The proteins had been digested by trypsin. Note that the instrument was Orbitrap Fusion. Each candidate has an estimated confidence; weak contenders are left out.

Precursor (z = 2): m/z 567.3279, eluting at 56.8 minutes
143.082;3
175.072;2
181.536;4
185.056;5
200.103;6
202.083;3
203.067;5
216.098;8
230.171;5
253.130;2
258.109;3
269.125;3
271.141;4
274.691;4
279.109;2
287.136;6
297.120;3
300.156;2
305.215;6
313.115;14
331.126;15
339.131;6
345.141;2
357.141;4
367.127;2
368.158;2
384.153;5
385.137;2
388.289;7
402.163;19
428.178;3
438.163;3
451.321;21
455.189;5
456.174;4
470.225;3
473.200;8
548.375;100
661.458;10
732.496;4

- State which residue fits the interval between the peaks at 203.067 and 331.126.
  The match is glutamine (Q): gap 128.059, residue mass 128.059.

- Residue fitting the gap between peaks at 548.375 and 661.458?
  Peak-to-peak difference 113.083; matches leucine or isoleucine (L/I), residue mass 113.084.

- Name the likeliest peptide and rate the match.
  * DSQAALPK[+304.2071] (high)

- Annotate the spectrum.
  451.321 (y1), 548.375 (y2), 661.458 (y3), 732.496 (y4), 203.067 (b2), 331.126 (b3), 402.163 (b4), 473.200 (b5), 185.056 (b2-H2O), 313.115 (b3-H2O), 384.153 (b4-H2O), 385.137 (b4-NH3), 455.189 (b5-H2O), 456.174 (b5-NH3), 175.072 (a2), 143.082 (AA internal), 200.103 (QA internal), 216.098 (SQ internal), 269.125 (SQA-H2O internal), 271.141 (QAA internal), 287.136 (SQA internal), 305.215 (intact tag)

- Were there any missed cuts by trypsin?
  It has none.

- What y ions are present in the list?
  y1, y2, y3 and y4.

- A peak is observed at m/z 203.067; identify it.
  mz=203.067; ion=b2; description=the first 2 residues (DS), charge 1+

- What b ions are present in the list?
  b2, b3, b4 and b5.